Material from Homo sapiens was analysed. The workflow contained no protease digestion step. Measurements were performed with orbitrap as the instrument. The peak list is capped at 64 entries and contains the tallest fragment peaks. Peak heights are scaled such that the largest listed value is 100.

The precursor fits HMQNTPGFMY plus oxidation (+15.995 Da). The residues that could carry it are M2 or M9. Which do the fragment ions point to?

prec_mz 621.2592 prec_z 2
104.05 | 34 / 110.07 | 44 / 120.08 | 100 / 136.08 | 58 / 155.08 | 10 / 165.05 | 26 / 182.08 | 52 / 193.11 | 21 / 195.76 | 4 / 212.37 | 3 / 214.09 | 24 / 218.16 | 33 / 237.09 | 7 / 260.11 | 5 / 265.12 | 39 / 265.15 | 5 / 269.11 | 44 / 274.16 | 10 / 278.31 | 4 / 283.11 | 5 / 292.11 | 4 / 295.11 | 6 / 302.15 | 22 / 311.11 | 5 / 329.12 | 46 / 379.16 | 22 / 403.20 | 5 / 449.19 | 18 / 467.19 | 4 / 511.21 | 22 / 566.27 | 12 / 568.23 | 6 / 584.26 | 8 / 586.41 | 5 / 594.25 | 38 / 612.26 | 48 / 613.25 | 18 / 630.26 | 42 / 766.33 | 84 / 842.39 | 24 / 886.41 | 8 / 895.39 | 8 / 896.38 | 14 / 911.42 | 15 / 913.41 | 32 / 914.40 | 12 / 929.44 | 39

Putting the modification on M9 matches b2+ at 269.11, y2+ at 329.12 and b7+ at 766.33; putting it on M2 does not. M9 carries the modification: HMQNTPGFM(ox)Y.

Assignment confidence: 99%
Annotation:
* 120.08 = imm. F
* 766.33 = b7+
* 136.08 = imm. Y
* 182.08 = y1+
* 612.26 = b5+
* 329.12 = y2+
* 110.07 = imm. H
* 269.11 = b2+
* 630.26 = y5+
* 265.12 = y2-CH4SO+
* 594.25 = b5-H2O+
* 104.05 = imm. M
* 913.41 = b8+
* 511.21 = b4+
* 379.16 = b3-H2O+
* 302.15 = int. PGF
* 449.19 = int. PGFM(ox)
* 896.38 = b8-NH3+
* 566.27 = y5-CH4SO+
* 155.08 = int. PG
* 895.39 = b8-H2O+
* 584.26 = a5+
* 295.11 = int. FM(ox)
* 311.11 = y2-H2O+
* 260.11 = int. MQ
* 403.20 = int. TPGF